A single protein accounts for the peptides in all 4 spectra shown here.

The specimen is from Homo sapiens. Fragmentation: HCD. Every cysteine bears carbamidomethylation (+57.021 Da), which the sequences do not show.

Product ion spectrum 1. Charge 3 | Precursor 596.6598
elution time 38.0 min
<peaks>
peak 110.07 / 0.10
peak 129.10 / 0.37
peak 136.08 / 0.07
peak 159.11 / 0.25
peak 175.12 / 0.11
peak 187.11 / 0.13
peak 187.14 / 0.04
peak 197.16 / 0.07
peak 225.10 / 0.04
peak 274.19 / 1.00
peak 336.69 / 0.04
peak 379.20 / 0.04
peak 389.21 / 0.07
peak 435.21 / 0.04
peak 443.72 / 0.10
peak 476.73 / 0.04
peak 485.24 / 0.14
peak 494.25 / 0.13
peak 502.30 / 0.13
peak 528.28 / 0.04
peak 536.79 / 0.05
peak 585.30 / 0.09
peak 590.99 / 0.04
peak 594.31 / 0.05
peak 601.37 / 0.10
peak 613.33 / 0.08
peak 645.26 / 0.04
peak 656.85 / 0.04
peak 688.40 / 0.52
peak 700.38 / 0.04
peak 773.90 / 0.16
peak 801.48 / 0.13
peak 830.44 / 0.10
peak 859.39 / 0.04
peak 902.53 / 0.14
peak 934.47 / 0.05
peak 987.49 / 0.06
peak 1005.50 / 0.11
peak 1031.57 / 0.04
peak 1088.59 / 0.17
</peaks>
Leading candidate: KLYASHGETISVLDVR
Confidence: 99%
Could also be: nothing close
Annotated peaks: 110.07 is imm(H); 136.08 is imm(Y); 159.11 is SV-28 internal; 175.12 is y1; 187.11 is SV internal; 225.10 is SH internal; 274.19 is y2; 379.20 is b7^2; 389.21 is y3; 435.21 is b8-17^2; 443.72 is b8^2; 485.24 is b9-18^2; 494.25 is b9^2; 502.30 is y4; 585.30 is b11-18^2; 590.99 is p-17^3; 594.31 is b11^2; 601.37 is y5; 613.33 is y11^2; 656.85 is y12^2; 688.40 is y6; 700.38 is b6; 773.90 is y14^2; 801.48 is y7; 830.44 is y15^2; 902.53 is y8; 987.49 is b9; 1031.57 is y9; 1088.59 is y10

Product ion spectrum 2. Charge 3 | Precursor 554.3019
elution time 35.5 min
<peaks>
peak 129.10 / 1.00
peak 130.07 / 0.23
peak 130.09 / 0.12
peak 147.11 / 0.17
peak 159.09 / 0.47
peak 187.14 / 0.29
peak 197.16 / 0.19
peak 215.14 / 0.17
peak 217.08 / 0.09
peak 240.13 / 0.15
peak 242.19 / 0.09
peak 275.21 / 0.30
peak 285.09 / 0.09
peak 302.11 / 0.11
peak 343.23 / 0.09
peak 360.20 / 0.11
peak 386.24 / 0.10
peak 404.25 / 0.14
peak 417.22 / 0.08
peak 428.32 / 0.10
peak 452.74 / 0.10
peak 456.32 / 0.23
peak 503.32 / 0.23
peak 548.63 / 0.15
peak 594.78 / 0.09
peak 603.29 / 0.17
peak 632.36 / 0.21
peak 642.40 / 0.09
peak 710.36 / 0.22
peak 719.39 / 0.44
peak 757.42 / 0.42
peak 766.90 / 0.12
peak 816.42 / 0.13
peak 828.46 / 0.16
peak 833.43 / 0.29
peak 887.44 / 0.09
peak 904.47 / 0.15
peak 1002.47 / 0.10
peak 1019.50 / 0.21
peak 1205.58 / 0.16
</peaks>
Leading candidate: KITLWDANSEVEKK
Confidence: 99%
Could also be: nothing close
Annotated peaks: 129.10 is y1-18; 130.09 is y1-17; 147.11 is y1; 159.09 is imm(W); 187.14 is IT-28 internal; 215.14 is IT internal; 217.08 is SE internal; 242.19 is b2; 275.21 is y2; 302.11 is WD internal; 343.23 is b3; 360.20 is y6^2; 386.24 is y3-18; 404.25 is y3; 417.22 is y7^2; 428.32 is a4; 452.74 is y8^2; 456.32 is b4; 503.32 is y4; 548.63 is p-17^3; 594.78 is y10-17^2; 603.29 is y10^2; 632.36 is y5; 642.40 is b5; 710.36 is y12^2; 719.39 is y6; 757.42 is b6; 766.90 is y13^2; 816.42 is y7-17; 828.46 is b7; 833.43 is y7; 887.44 is y8-17; 904.47 is y8; 1002.47 is y9-17; 1019.50 is y9; 1205.58 is y10

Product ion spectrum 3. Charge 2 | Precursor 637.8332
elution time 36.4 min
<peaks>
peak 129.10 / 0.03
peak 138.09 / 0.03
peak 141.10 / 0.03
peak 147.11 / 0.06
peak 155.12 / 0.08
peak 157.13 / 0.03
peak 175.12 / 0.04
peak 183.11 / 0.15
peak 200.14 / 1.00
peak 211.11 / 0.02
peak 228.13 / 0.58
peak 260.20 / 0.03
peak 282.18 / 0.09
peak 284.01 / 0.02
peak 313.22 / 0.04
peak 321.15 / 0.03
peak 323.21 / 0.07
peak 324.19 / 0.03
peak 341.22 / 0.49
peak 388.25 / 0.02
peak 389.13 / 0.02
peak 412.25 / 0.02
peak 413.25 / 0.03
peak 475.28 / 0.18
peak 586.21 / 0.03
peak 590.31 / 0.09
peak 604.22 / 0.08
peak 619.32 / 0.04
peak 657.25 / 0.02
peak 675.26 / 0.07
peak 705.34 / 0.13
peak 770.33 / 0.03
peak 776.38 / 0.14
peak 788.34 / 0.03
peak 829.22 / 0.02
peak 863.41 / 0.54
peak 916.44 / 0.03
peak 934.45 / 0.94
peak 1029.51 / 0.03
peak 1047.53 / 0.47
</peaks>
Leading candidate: NLLASADDSGAIK
Confidence: 99%
Could also be: nothing close
Annotated peaks: 129.10 is y1-18; 147.11 is y1; 200.14 is a2; 211.11 is b2-17; 228.13 is b2; 260.20 is y2; 313.22 is a3; 323.21 is b3-18; 324.19 is b3-17; 341.22 is b3; 388.25 is y4; 389.13 is SADD internal; 412.25 is b4; 475.28 is y5; 590.31 is y6; 705.34 is y7; 776.38 is y8; 863.41 is y9; 916.44 is y10-18; 934.45 is y10; 1029.51 is y11-18; 1047.53 is y11

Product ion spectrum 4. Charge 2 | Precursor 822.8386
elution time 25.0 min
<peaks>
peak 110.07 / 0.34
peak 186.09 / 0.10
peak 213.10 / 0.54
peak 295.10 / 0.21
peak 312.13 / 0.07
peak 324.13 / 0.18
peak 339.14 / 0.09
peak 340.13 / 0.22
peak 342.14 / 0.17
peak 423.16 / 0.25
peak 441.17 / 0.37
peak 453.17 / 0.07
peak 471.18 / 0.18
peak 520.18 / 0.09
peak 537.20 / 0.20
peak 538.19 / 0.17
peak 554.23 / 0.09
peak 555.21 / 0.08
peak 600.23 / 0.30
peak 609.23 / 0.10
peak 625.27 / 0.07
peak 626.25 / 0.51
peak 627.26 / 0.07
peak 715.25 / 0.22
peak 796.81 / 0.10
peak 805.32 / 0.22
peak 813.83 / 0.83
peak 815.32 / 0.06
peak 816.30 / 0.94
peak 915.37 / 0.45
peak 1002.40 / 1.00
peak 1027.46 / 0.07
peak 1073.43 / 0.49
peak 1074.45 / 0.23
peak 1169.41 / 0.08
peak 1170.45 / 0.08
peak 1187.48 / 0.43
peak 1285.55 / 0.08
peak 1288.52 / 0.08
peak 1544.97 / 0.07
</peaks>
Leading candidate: QGGNTNASVTDEEEHG
Confidence: 99%
Could also be: nothing close
Annotated peaks: 110.07 is imm(H); 186.09 is b2; 213.10 is y2; 324.13 is y3-18; 339.14 is b4-18; 340.13 is b4-17; 342.14 is y3; 441.17 is b5-17; 453.17 is y4-18; 471.18 is y4; 554.23 is b6-18; 555.21 is b6-17; 600.23 is y5; 625.27 is b7-18; 626.25 is b7-17; 715.25 is y6; 813.83 is p-18^2; 816.30 is y7; 915.37 is y8; 1002.40 is y9; 1073.43 is y10; 1170.45 is y11-17; 1187.48 is y11; 1288.52 is y12

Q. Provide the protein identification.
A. WD repeat-containing protein 53 (WDR53, Q7Z5U6).

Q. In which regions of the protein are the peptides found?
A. KLYASHGETISVLDVR (66-81), NLLASADDSGAIK (107-119), KITLWDANSEVEKK (264-277), QGGNTNASVTDEEEHG (298-313).

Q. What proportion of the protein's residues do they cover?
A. Coverage = 59/358 residues = 16%.